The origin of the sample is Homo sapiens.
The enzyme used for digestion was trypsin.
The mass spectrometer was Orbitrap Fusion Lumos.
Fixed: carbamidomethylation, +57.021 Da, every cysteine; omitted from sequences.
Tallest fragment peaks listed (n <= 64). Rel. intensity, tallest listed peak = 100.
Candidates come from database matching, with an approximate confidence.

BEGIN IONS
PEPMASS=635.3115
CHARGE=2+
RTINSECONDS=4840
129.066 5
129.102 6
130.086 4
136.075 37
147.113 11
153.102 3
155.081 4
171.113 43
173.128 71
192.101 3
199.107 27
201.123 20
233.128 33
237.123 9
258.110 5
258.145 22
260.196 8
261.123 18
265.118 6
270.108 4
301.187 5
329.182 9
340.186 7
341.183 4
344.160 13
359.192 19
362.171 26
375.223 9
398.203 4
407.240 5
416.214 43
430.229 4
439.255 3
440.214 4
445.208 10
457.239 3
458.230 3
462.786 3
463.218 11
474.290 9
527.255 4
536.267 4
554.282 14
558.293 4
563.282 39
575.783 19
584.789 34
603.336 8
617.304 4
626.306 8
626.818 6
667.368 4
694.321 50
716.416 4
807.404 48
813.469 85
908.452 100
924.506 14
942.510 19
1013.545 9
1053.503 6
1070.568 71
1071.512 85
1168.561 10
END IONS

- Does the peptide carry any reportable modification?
  None.

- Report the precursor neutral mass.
  That works out to 1268.608 Da: (m/z − 1.00728) × 2.

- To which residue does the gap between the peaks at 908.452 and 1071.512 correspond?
  Observed 163.060, residue mass 163.063, matched to tyrosine (Y).

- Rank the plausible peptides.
  TPYTIMFGPDK (prob. 0.99)

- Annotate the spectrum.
  147.11 [y1]; 359.19 [y3]; 416.21 [y4]; 563.28 [y5]; 694.32 [y6]; 807.40 [y7]; 908.45 [y8]; 1071.51 [y9]; 536.27 [y9++]; 1168.56 [y10]; 584.79 [y10++]; 199.11 [b2]; 362.17 [b3]; 463.22 [b4]; 129.10 [y1-H2O]; 130.09 [y1-NH3]; 341.18 [y3-H2O]; 398.20 [y4-H2O]; 1053.50 [y9-H2O]; 527.26 [y9-H2O++]; 575.78 [y10-H2O++]; 344.16 [b3-H2O]; 445.21 [b4-H2O]; 558.29 [b5-H2O]; 171.11 [a2]; 626.31 [precursor-H2O++]; 155.08 [int. GP]; 233.13 [int. PY-CO]; 237.12 [int. YT-CO]; 261.12 [int. PY]; 265.12 [int. YT]; 270.11 [int. GPD]; 136.08 [immonium Y]
Probably mixed in: SLGAEPLEVDLK, charge 2, m/z 635.85; its peaks: 201.12 [b2]; 258.15 [b3]; 260.20 [y2]; 329.18 [b4]; 375.22 [y3]; 474.29 [y4]; 603.34 [y5]; 716.42 [y6]; 813.47 [y7]; 942.51 [y8]; 1013.55 [y9]; 1070.57 [y10]